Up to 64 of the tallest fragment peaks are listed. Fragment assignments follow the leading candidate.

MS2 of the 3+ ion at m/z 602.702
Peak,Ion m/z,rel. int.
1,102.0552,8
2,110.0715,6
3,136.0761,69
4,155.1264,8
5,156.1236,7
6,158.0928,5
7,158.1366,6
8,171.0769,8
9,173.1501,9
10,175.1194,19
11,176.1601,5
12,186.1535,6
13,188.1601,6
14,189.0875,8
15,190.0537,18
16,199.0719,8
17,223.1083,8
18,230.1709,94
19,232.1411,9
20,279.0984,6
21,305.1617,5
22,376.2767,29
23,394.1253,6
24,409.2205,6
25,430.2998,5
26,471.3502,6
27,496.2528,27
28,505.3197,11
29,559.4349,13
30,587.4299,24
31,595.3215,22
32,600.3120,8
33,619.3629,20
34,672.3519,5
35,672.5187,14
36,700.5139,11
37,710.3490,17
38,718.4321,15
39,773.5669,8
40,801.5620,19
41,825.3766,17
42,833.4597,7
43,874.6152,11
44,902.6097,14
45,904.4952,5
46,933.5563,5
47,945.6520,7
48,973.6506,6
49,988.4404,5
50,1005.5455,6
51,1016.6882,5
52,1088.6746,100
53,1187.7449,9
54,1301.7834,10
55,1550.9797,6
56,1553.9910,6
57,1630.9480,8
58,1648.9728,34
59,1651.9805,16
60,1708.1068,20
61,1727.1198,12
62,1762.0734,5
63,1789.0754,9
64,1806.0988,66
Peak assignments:
102.0552 → imm(E)
230.1709 → intact tag
376.2767 → y(1)
505.3197 → y(2)
559.4349 → a(1)
587.4299 → b(1)
619.3629 → y(3)
672.5187 → a(2)
700.5139 → b(2)
718.4321 → y(4)
773.5669 → a(3)
801.5620 → b(3)
833.4597 → y(5)
874.6152 → a(4)
902.6097 → b(4)
904.4952 → y(6)
945.6520 → a(5)
973.6506 → b(5)
1005.5455 → y(7)
1088.6746 → b(6)
1187.7449 → b(7)
1301.7834 → b(8)
1806.0988 → parent
ID: [TMT6plex]-K[TMT6plex]ITTADVNEK[TMT6plex]
P(correct): 0.99
Mods: a TMT 6/10/11-plex tag on the N-terminus, a TMT 6/10/11-plex tag on K1 and a TMT 6/10/11-plex tag on K10
Theoretical neutral mass: 1805.0867 Da
Backbone bonds with an ion: 9 of 9
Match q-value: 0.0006
Neutral mass: 1805.084 Da
Stretches of unproven order: none

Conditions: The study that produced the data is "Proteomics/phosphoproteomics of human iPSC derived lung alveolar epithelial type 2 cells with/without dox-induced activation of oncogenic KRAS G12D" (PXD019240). Sample origin: Homo sapiens. Sample details: strain: iPSC line with NKX2-1 GFP and SFTPC tdTomato reporters; material: iPSC-derived alveolar epithelial type 2 cells; genotype: doxycycline-inducible KRAS G12D in AAVS1; extract: whole proteome; tmt mix: doxycycline vs vehicle. For digestion, trypsin was used. The instrument used was Q Exactive HF-X. Fragment peaks have been charge-reduced to 1+ wherever their charge could be determined.